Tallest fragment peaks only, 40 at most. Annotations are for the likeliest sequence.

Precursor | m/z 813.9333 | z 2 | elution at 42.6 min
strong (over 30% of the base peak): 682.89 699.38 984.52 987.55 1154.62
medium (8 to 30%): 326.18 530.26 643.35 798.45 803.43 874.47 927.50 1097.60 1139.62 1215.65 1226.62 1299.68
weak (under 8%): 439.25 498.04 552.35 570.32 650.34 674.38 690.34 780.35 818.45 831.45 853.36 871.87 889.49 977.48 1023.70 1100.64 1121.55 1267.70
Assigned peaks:
| m/z | ion |
|---|---|
| 699.38 | y6 |
| 798.45 | y7 |
| 927.50 | y8 |
| 984.52 | y9 |
| 1097.60 | y10 |
| 1154.62 | y11 |
| 1267.70 | y12 |
| 682.89 | y13^2 |
| 530.26 | b5 |
| 643.35 | b6 |
| 326.18 | int(DPL) |
Proposed peptides: {"FDPLGLGEVPANLER": "near certain"}
Molecular formula: C73H115N19O23
Monoisotopic mass: 1625.8413 Da
Error: +6.6 ppm
Share of listed intensity explained: 63%
Organism: Arabidopsis thaliana
Precursor neutral mass: 1625.852 Da
Peptide ends: one end was not made by the enzyme
Order not shown by the fragments: F1-D2, P10-R15

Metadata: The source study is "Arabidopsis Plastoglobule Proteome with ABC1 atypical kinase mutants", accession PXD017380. Derived from Arabidopsis thaliana. Conditions of this sample: strain: Col-0; time: 2.5 weeks growth; medium: soil, 16 hour photoperiod. The sample was digested using trypsin. Run on Q Exactive.